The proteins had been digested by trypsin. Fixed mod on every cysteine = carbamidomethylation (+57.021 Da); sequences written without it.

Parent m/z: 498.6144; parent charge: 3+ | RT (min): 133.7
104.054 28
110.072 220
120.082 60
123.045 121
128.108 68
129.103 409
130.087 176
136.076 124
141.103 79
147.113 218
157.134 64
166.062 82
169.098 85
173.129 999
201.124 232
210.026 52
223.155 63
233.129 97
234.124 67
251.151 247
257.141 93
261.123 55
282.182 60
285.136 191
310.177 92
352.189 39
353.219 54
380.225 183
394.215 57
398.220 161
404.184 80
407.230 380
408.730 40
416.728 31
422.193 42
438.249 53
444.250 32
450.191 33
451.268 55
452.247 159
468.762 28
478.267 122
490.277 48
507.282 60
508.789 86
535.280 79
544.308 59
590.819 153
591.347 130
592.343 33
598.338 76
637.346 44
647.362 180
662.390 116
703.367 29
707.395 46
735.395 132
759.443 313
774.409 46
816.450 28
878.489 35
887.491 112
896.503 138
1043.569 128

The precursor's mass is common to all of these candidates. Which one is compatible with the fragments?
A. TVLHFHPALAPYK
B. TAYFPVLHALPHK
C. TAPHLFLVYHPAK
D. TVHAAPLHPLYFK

A, namely TVLHFHPALAPYK. b and y ion matches: 20 for A, 1 for B, 1 for C and 3 for D.

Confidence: 0.99
Fragment ions:
| m/z | ion |
|---|---|
| 147.113 | y1 |
| 310.177 | y2 |
| 407.230 | y3 |
| 478.267 | y4 |
| 591.347 | y5 |
| 662.390 | y6 |
| 759.443 | y7 |
| 380.225 | y7++ |
| 896.503 | y8 |
| 1043.569 | y9 |
| 590.819 | y10++ |
| 394.215 | y10+++ |
| 647.362 | y11++ |
| 201.124 | b2 |
| 451.268 | b4 |
| 598.338 | b5 |
| 735.395 | b6 |
| 416.728 | b7++ |
| 452.247 | b8++ |
| 508.789 | b9++ |
| 544.308 | b10++ |
| 129.103 | y1-H2O |
| 130.087 | y1-NH3 |
| 173.129 | a2 |
| 141.103 | int PA-CO |
| 169.098 | int PA |
| 223.155 | int LH-CO |
| 233.129 | int PY-CO |
| 251.151 | int LH |
| 257.141 | int HF-CO |
| 261.123 | int PY |
| 282.182 | int PAL |
| 285.136 | int HF |
| 353.219 | int PALA |
| 398.220 | int LHF |
| 422.193 | int HFH |
| 535.280 | int LHFH |
| 110.072 | imm. H |
| 120.082 | imm. F |
| 136.076 | imm. Y |